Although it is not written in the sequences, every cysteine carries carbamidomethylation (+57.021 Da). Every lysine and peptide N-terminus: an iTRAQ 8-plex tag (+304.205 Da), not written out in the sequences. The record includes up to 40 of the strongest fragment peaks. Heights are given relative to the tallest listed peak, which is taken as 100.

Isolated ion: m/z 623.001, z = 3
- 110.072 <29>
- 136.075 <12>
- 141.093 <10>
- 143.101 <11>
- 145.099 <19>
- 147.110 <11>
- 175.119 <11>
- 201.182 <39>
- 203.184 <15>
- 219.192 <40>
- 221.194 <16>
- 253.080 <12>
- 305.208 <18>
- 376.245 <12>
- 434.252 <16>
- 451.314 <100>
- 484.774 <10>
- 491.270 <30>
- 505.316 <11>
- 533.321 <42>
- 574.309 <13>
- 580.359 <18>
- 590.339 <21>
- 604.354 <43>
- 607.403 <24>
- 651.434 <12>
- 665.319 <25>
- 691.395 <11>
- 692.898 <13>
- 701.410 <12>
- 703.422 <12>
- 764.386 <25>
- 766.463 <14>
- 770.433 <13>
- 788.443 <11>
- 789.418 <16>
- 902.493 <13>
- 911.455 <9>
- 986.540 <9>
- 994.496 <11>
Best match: AECVFTFQEK - secure
Elemental formula: C70[13C]14H131N19[15N]2O24S; Calculated mass: 1865.9807 Da; Matched intensity: 29%; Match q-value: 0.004; Protein match: Dynein heavy chain, cytoplasmic (C7M84_025389, A0A3R7PSP3); Location: 828-837; Species: Penaeus vannamei; Observed mass: 1865.981 Da; Termini: one end was not made by the enzyme
Ions assigned:
305.21,intact tag
376.25,b1
451.31,y1
580.36,y2
665.32,b3
691.40,y3-NH3
764.39,b4
911.46,b5
994.50,b6-H2O

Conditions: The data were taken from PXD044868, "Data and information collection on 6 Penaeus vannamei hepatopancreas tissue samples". Source organism: Penaeus vannamei. Experimental condition: material: hepatopancreas; treatment: white spot syndrome virus infection; time: 12 h post infection. Peptides were generated by digestion with trypsin. Run on Q Exactive HF.